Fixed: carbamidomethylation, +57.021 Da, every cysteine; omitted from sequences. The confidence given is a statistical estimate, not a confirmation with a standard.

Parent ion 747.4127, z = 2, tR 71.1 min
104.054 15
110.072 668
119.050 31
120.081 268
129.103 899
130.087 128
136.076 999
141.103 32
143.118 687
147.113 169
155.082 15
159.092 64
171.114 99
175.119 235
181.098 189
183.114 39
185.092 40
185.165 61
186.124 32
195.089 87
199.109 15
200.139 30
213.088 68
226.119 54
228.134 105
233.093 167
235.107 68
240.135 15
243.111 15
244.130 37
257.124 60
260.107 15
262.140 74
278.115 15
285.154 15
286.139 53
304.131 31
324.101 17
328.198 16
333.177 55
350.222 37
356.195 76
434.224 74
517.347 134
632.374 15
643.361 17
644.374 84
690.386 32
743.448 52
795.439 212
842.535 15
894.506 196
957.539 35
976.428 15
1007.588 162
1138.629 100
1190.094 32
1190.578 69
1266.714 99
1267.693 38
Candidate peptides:
  GAVGAMLVYDITKR, 0.99
Modified residues: none
Calculated mass: 1492.8072 Da
Precursor error: +2.5 ppm
Matched intensity: 32%
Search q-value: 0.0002
Precursor neutral mass: 1492.811 Da
Residues the ladder does not order: G1-V3, I11-K13
Fragment ions: 175.119 y1; 517.347 y4; 632.374 y5; 795.439 y6; 894.506 y7; 1007.588 y8; 1138.629 y9; 228.134 b3; 285.154 b4; 356.195 b5; 200.139 a3; 328.198 a5; 260.107 int(GAM); 104.054 Imm-M; 136.076 Imm-Y

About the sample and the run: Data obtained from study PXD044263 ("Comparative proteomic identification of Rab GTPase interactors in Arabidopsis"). organism=Arabidopsis thaliana. The sample: strain: Col-0; material: roots; treatment: naphthyl acetic acid; dose: 5 µM; time: 3 days after treatment (17 days growth); medium: 0.3x Murashige and Skoog, 1% sucrose, liquid; extract: anti-GFP co-immunoprecipitation of crosslinked microsomes. Protease for the digest: trypsin. Analysis was carried out on Q Exactive.